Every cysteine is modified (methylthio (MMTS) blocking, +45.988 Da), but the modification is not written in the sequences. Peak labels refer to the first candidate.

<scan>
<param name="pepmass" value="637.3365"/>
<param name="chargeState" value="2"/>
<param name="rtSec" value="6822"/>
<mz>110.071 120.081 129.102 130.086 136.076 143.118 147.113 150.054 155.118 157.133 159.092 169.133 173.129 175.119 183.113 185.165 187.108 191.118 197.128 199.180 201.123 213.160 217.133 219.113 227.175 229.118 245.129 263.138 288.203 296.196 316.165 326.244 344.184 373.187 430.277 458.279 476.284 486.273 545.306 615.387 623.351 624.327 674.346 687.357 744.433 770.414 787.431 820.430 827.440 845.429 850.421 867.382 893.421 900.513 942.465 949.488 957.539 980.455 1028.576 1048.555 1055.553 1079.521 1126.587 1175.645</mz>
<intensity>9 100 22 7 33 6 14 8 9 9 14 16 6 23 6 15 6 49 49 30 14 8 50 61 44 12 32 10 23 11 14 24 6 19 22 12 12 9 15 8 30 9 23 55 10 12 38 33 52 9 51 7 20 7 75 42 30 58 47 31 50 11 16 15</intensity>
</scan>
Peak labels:
y1	175.119
y2	288.203
y4	476.284
y5	623.351
y6	770.414
y7	827.440
y8	942.465
y9	1055.553
y10	1126.587
b2	219.113
a2	191.118
immonium F	120.081
Best match: FALDGFFSTIR (very strong)
Molecular formula: C61H88N14O16 | Mass error: +6.4 ppm | Explained intensity: 32% | Backbone bonds with an ion: 9 of 10 | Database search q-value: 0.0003 | Neutral mass: 1272.658 Da

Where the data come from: In terms of species, the sample is from Rattus norvegicus. Conditions of this sample: strain: BXH6 recombinant inbred; material: liver; genotype: Tuft1 nonsense mutant. The proteins were cleaved with trypsin. Instrument used: Orbitrap Exploris 480. Fragmentation used: HCD.